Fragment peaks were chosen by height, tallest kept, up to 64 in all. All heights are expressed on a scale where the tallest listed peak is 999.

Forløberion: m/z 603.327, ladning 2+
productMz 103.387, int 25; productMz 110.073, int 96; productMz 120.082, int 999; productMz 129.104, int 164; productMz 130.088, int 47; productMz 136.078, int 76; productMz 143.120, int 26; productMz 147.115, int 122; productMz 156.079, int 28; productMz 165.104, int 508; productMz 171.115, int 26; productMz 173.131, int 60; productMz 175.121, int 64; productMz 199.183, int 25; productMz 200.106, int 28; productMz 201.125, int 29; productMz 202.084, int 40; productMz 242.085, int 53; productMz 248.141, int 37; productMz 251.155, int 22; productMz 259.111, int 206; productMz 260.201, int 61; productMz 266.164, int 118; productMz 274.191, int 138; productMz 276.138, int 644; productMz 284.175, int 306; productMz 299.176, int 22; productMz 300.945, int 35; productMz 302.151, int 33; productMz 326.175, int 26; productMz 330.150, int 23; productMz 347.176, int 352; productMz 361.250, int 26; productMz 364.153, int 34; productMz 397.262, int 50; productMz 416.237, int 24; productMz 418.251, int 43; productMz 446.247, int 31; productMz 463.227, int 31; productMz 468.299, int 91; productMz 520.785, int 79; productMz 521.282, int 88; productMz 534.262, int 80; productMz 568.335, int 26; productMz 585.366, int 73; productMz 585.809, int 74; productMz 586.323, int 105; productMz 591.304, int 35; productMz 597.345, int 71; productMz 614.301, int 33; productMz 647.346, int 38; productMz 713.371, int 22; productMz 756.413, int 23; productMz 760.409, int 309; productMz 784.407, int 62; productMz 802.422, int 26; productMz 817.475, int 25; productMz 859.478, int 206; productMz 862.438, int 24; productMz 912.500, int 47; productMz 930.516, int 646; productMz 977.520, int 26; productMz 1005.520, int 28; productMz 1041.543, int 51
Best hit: FQAVYEAIHK
Assignment confidence: very high
Bond coverage: 8 of 9; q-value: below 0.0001; Observed mass: 1204.639 Da
Peak assignments: 147.115 y1, 284.175 y2, 397.262 y3, 468.299 y4, 597.345 y5, 299.176 y5++, 760.409 y6, 859.478 y7, 930.516 y8, 276.138 b2, 347.176 b3, 446.247 b4, 129.104 y1-H2O, 130.088 y1-NH3, 266.164 y2-H2O, 912.500 y8-H2O, 1041.543 y9-NH3, 520.785 y9-H2O++, 521.282 y9-NH3++, 259.111 b2-NH3, 330.150 b3-NH3, 591.304 b5-H2O, 248.141 a2, 418.251 a4, 143.120 int(AV-CO), 171.115 int(AV), 200.106 int(QA), 251.155 int(IH), 364.153 int(YEA), 463.227 int(AVYE), 110.073 immonium H, 120.082 immonium F, 136.078 immonium Y

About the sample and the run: Five meat-spoiling bacteria (Brochothrix thermosphacta and four lactic acid bacteria of the genera Carnobacterium and Leuconostoc) were grown in a meat simulation medium under constant aeration with air, 100% N2, 30% CO2/70% O2 or 30% CO2/70% N2. The study asks how oxygen and carbon dioxide reshape each species' proteome, using label-free quantitative proteomics of exponential-phase cells from triplicate cultures. Recorded for this sample: material: bacterial cells; medium: meat simulation medium; time: exponential growth phase. The proteins underwent trypsin digestion. Spectra were recorded on Q Exactive HF-X using HCD fragmentation.